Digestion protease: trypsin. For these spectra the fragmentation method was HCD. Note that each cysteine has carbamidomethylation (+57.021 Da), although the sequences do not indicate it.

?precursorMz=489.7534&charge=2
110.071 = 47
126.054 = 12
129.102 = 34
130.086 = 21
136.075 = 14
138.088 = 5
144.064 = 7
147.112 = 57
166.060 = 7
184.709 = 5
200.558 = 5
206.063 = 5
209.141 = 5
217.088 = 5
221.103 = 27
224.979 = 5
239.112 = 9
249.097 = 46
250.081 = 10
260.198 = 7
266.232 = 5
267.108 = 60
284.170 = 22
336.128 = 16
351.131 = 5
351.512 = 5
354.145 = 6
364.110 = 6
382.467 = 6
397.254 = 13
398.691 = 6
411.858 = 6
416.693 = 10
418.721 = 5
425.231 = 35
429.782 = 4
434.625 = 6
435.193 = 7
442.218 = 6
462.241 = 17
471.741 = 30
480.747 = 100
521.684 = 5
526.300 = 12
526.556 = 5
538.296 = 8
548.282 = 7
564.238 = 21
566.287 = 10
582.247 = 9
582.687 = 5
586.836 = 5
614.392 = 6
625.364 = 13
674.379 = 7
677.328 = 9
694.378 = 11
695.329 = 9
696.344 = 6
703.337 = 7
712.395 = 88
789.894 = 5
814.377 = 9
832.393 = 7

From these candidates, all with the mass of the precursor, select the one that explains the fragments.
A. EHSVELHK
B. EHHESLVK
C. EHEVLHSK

Option A, EHSVELHK.

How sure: 0.99
Assigned peaks:
147.112,y1 +K
284.170,y2 +H
397.254,y3 +L
526.300,y4 +E
625.364,y5 +V
712.395,y6 +S
425.231,y7^2 +H
267.108,b2 +EH
354.145,b3 +S
582.247,b5 +VE
695.329,b6 +L
832.393,b7 +H
416.693,b7^2
129.102,y1-18
130.086,y1-17
694.378,y6-18
249.097,b2-18
336.128,b3-18
435.193,b4-18
564.238,b5-18
677.328,b6-18
814.377,b7-18
239.112,a2
480.747,precursor-18^2
110.071,immonium H